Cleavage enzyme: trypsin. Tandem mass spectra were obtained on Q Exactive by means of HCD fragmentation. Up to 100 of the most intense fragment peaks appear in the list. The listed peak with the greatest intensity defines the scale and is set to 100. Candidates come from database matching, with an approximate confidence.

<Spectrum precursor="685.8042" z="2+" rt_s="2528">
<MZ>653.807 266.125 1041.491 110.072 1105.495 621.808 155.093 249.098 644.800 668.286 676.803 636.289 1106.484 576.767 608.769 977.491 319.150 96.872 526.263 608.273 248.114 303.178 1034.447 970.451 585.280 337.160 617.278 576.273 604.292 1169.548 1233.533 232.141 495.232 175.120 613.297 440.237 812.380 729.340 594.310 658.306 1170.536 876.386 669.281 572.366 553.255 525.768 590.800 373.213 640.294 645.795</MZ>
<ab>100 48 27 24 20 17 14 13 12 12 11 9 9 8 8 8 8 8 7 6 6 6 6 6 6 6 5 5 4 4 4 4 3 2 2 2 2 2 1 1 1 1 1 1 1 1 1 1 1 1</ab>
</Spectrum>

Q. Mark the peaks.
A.
653.807	precursor-CH4SO++
266.125	b2
1041.491	y11-CH4SO
110.072	imm H
1105.495	y11
249.098	b2-NH3
676.803	precursor-H2O++
608.769	y12-NH3++
319.150	b3-H2O
608.273	y12-H2O++
248.114	b2-H2O
303.178	y3
1034.447	y10
970.451	y10-CH4SO
585.280	y12-CH4SO++
337.160	b3
617.278	y12++
1169.548	y12-CH4SO
1233.533	y12
232.141	y2
495.232	b5
175.120	y1
440.237	y4
812.380	y8-CH4SO
729.340	y7
594.310	y6-CH4SO
658.306	y6
876.386	y8
553.255	y11++

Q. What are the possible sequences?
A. HQAGTM[+15.9949]AM[+15.9949]AHAGR
Confidence: 99%
Next best: nothing close

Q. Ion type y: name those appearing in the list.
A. y1, y2, y3, y4, y6, y7, y8, y10, y11 and y12.

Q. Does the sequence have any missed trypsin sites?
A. No site was missed.

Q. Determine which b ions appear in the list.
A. b2, b3 and b5.